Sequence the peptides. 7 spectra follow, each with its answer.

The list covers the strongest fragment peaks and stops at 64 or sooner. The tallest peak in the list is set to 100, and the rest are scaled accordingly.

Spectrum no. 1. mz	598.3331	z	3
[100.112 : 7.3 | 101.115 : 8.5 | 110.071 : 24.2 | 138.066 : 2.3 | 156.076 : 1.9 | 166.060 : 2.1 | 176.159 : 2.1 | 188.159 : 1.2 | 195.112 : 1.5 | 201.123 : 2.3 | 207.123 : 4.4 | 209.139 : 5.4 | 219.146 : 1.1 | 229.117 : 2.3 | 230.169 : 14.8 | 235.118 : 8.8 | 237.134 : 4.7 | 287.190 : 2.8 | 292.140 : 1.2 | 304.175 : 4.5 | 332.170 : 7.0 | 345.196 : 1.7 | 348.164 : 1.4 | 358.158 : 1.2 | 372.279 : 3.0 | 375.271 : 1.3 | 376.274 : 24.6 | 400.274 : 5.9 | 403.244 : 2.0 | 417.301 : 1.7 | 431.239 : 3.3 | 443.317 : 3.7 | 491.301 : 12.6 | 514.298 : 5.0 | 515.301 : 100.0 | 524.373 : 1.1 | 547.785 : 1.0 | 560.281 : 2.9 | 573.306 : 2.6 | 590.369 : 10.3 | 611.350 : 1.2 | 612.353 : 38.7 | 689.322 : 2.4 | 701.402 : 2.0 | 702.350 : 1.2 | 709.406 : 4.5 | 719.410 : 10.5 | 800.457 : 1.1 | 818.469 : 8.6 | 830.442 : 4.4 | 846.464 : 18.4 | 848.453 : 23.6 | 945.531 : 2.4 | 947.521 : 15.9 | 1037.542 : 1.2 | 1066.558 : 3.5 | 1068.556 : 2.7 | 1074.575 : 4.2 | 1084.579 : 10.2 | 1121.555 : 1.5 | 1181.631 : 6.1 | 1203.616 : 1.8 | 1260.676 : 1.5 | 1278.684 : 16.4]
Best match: (+229.16)-GLDPPHVEEVDK(+229.16) (99%)
Mods: a TMT 6/10/11-plex tag on the N-terminus and a TMT 6/10/11-plex tag on K12
Calculated monoisotopic mass: 1791.9773 Da
Order not fixed by the main ion series: none
Peaks accounted for: y1 (376.274), y2 (491.301), y3 (590.369), y4 (719.410), y5 (848.453), y6 (947.521), y7 (1084.579), y8 (1181.631), y9 (1278.684), b1 (287.190), b2 (400.274), b3 (515.301), b4 (612.353), b5 (709.406), b6 (846.464), b7 (945.531), b8 (1074.575), b9 (1203.616), y4-H2O (701.402), y5-H2O (830.442), y9-H2O (1260.676), a2 (372.279), a6 (818.469), int. PP (195.112), int. LD-CO (201.123), int. PH-CO (207.123), int. HV-CO (209.139), int. LD (229.117), int. PH (235.118), int. HV (237.134), int. PPH (332.170), int. VEE (358.158), int. PPHV (431.239), int. PPHVE (560.281), int. PPHVEE (689.322), immonium H (110.071), whole tag (230.169)

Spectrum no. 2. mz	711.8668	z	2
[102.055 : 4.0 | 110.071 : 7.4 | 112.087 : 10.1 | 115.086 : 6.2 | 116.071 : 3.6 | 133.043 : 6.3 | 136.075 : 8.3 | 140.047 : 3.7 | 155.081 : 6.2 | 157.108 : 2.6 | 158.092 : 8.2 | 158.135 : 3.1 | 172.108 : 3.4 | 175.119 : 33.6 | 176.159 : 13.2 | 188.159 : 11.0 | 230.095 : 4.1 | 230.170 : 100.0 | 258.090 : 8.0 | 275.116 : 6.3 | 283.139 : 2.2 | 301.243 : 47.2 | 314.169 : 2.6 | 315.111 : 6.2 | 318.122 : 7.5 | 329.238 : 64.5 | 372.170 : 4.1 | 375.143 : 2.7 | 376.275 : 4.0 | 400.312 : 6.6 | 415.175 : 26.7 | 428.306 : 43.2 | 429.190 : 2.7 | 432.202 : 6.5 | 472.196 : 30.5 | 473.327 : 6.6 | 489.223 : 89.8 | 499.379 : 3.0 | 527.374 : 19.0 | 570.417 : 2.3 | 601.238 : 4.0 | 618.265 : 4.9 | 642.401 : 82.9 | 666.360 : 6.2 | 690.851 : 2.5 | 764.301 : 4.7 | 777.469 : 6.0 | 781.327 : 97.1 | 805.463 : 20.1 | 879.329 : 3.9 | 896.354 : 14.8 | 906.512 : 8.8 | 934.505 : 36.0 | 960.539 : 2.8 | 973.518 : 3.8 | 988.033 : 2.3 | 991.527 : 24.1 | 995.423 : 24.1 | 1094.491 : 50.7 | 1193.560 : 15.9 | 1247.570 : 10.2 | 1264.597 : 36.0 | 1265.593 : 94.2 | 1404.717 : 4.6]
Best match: (+229.16)-VVVDYEGPC(+57.02)R (99%)
Mods: a TMT 6/10/11-plex tag on the N-terminus and carbamidomethylation on C9
Calculated monoisotopic mass: 1421.7176 Da
Order not fixed by the main ion series: P8-C9
Peaks accounted for: y1 (175.119), y3 (432.202), y4 (489.223), y5 (618.265), y6 (781.327), y7 (896.354), y8 (995.423), y9 (1094.491), b1 (329.238), b2 (428.306), b3 (527.374), b4 (642.401), b5 (805.463), b6 (934.505), b7 (991.527), y1-H2O (157.108), y1-NH3 (158.092), y2-NH3 (318.122), y3-NH3 (415.175), y4-NH3 (472.196), y5-NH3 (601.238), y6-NH3 (764.301), y7-NH3 (879.329), b7-H2O (973.518), a1 (301.243), a2 (400.312), a3 (499.379), a5 (777.469), a6 (906.512), int. GP (155.081), int. PC(+57.02)-CO (230.095), int. PC(+57.02) (258.090), int. VVD (314.169), int. GPC(+57.02) (315.111), immonium E (102.055), immonium R-NH3 (112.087), immonium C(cam) (133.043), immonium Y (136.075), whole tag (230.170)

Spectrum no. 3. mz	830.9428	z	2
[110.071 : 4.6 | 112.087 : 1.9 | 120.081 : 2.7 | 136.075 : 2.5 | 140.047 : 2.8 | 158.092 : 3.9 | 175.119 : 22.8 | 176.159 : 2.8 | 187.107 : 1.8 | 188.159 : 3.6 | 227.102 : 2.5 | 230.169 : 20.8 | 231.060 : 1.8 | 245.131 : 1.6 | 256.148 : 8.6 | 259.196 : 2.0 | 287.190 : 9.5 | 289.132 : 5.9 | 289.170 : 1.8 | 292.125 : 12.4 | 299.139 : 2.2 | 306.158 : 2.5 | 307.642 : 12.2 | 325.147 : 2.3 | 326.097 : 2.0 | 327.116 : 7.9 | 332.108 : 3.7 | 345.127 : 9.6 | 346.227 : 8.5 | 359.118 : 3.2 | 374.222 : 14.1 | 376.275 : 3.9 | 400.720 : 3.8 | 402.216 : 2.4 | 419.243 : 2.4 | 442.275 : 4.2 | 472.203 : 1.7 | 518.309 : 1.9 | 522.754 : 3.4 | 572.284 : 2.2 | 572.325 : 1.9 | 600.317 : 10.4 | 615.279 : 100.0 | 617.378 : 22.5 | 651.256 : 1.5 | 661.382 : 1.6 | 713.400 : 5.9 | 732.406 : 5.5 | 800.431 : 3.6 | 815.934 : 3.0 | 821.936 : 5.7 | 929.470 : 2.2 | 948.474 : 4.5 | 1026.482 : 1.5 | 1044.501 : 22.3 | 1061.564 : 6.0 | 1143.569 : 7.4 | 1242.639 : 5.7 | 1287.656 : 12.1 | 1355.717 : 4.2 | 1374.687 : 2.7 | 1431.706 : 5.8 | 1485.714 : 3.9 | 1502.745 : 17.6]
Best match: (+229.16)-GSPELSEDVVLMR (99%)
Mods: a TMT 6/10/11-plex tag on the N-terminus
Calculated monoisotopic mass: 1659.8705 Da
Order not fixed by the main ion series: P3-E4
Peaks accounted for: y1 (175.119), y2 (306.158), y3 (419.243), y4 (518.309), y5 (617.378), y6 (732.406), y8 (948.474), y9 (1061.564), y11 (1287.656), y12 (1374.687), b1 (287.190), b2 (374.222), b4 (600.317), b5 (713.400), b6 (800.431), b7 (929.470), b8 (1044.501), b9 (1143.569), b10 (1242.639), b11 (1355.717), y1-NH3 (158.092), y2-NH3 (289.132), y3-NH3 (402.216), b8-H2O (1026.482), a1 (259.196), a2 (346.227), a4 (572.325), precursor-H2O^2 (821.936), int. PE (227.102), int. LM (245.131), int. SED (332.108), immonium R-NH3 (112.087), whole tag (230.169)

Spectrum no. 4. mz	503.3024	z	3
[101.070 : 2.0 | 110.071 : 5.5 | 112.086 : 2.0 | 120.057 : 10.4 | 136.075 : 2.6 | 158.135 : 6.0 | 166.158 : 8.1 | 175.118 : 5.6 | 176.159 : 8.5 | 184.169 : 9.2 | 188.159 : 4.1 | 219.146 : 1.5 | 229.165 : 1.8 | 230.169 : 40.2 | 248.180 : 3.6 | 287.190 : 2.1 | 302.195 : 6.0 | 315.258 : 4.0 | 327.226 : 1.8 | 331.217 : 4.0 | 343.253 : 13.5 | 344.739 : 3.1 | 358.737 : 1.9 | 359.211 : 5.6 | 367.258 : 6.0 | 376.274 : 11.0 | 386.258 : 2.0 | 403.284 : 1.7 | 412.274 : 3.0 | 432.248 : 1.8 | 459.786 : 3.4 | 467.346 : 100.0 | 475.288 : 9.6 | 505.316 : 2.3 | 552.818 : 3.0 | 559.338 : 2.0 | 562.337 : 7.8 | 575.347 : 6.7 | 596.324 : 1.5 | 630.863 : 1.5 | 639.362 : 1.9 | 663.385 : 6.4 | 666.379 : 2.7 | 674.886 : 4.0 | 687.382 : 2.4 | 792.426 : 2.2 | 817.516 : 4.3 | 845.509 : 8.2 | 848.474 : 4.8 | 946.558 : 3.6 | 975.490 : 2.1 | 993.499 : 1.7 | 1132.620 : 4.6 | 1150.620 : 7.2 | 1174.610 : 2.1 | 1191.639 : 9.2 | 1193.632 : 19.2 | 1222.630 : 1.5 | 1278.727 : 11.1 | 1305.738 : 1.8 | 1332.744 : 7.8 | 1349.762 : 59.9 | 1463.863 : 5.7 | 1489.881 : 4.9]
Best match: (+229.16)-EK(+229.16)ETGEK(+229.16) (90%)
Mods: a TMT 6/10/11-plex tag on the N-terminus, a TMT 6/10/11-plex tag on K2 and a TMT 6/10/11-plex tag on K7
Calculated monoisotopic mass: 1506.8862 Da
Order not fixed by the main ion series: none
Peaks accounted for: y1 (376.274), y2 (505.316), y3 (562.337), y4 (663.385), y5 (792.426), y6^2 (575.347), b1 (359.211), b2^2 (358.737), b3 (845.509), b4 (946.558), b6 (1132.620), a1 (331.217), a3 (817.516), whole tag (230.169)

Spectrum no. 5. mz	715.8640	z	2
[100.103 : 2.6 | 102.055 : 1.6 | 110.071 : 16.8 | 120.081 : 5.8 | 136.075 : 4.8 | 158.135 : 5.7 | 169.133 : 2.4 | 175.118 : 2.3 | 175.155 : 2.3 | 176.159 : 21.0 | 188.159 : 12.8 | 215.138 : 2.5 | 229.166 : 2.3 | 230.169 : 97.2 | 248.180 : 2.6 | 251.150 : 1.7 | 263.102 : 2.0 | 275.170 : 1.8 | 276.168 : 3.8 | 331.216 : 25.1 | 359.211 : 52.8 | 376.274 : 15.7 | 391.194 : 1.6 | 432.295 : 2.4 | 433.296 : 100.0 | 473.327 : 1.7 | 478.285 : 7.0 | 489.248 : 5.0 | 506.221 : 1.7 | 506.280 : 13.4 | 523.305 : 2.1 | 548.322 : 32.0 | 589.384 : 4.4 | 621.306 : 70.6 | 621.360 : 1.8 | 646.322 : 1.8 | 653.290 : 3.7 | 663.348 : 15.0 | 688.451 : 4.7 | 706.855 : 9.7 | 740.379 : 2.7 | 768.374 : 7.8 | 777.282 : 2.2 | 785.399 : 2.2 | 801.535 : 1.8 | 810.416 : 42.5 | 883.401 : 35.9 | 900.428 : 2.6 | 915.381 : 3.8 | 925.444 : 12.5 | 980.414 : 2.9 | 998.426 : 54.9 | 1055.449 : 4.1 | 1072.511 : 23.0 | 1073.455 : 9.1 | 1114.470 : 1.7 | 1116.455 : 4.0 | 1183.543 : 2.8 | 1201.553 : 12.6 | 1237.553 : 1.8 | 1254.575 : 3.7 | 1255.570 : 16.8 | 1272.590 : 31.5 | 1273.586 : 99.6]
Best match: (+229.16)-EFDFDDGK(+229.16) (99%)
Mods: a TMT 6/10/11-plex tag on the N-terminus and a TMT 6/10/11-plex tag on K8
Calculated monoisotopic mass: 1429.7131 Da
Order not fixed by the main ion series: none
Peaks accounted for: y1 (376.274), y2 (433.296), y3 (548.322), y4 (663.348), y5 (810.416), y6 (925.444), y7 (1072.511), b1 (359.211), b2 (506.280), b3 (621.306), b4 (768.374), b5 (883.401), b6 (998.426), b7 (1055.449), y4-NH3 (646.322), b6-H2O (980.414), a1 (331.216), a2 (478.285), a4 (740.379), precursor-H2O^2 (706.855), int. FD (263.102), immonium E (102.055), immonium F (120.081), whole tag (230.169)

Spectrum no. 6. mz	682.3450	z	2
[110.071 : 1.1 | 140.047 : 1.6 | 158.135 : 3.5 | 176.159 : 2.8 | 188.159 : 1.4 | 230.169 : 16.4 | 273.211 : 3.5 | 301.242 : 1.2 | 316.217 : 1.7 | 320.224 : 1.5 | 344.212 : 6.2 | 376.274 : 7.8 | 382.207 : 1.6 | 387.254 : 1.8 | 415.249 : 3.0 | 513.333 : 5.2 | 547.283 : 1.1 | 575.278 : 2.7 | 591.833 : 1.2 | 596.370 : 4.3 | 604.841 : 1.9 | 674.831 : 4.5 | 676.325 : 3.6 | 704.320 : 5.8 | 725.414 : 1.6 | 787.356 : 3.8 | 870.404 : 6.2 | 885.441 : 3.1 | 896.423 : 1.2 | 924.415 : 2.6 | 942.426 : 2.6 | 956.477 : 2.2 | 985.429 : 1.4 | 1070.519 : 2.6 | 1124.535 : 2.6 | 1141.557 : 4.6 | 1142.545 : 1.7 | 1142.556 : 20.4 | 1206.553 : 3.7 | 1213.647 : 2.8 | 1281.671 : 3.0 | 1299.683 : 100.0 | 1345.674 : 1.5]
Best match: (+229.16)-NAC(+57.02)EM(+15.99)HK(+229.16) (90%)
Mods: a TMT 6/10/11-plex tag on the N-terminus, carbamidomethylation on C3, oxidation on M5 and a TMT 6/10/11-plex tag on K7
Calculated monoisotopic mass: 1362.6790 Da
Order not fixed by the main ion series: none
Peaks accounted for: y1 (376.274), y2 (513.333), b1 (344.212), b2 (415.249), b3 (575.278), b4 (704.320), y3-CH4SO (596.370), y4-CH4SO (725.414), y5-CH4SO (885.441), y6-CH4SO (956.477), b5-CH4SO (787.356), b6-CH4SO (924.415), a1 (316.217), a2 (387.254), a3 (547.283), a4 (676.325), immonium H (110.071), whole tag (230.169)

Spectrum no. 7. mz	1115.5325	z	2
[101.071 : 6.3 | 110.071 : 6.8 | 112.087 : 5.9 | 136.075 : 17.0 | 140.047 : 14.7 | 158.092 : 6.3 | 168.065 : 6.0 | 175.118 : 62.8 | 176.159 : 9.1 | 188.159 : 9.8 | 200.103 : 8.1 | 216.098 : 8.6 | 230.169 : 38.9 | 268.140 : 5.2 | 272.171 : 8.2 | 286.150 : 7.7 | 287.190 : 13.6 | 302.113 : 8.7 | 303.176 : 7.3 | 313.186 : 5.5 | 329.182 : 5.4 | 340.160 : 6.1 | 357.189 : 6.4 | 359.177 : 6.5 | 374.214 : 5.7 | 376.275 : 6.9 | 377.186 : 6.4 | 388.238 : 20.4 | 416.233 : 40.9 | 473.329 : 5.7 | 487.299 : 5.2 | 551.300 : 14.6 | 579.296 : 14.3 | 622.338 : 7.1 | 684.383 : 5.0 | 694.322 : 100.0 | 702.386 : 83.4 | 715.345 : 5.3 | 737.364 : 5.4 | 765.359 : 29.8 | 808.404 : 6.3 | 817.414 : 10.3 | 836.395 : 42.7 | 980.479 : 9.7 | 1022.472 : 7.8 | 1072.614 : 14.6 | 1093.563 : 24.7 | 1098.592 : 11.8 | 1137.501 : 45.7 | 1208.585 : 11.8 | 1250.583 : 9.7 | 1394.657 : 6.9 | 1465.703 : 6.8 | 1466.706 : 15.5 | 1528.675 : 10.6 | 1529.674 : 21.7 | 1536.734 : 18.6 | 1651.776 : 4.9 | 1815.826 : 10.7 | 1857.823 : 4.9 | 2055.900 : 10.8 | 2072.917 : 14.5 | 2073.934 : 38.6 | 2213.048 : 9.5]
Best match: (+229.16)-GEYDAAWDIYDSQLAQR (99%)
Mods: a TMT 6/10/11-plex tag on the N-terminus
Calculated monoisotopic mass: 2229.0541 Da
Order not fixed by the main ion series: S12-Q13
Peaks accounted for: y1 (175.118), y2 (303.176), y3 (374.214), y4 (487.299), y6 (702.386), y7 (817.414), y8 (980.479), y9 (1093.563), y10 (1208.585), y11 (1394.657), y12 (1465.703), y13 (1536.734), y14 (1651.776), b1 (287.190), b2 (416.233), b3 (579.296), b4 (694.322), b5 (765.359), b6 (836.395), b7 (1022.472), b8 (1137.501), b9 (1250.583), b11 (1528.675), y1-NH3 (158.092), y2-NH3 (286.150), y3-NH3 (357.189), y6-H2O (684.383), a2 (388.238), a3 (551.300), a5 (737.364), a6 (808.404), int. AQ (200.103), int. SQ (216.098), int. WD (302.113), int. QLA (313.186), int. SQL (329.182), immonium Q (101.071), immonium R-NH3 (112.087), immonium Y (136.075), whole tag (230.169)

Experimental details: The sample under study is from Nematostella vectensis. Digestion was done with trypsin. The peptides were measured on Q Exactive.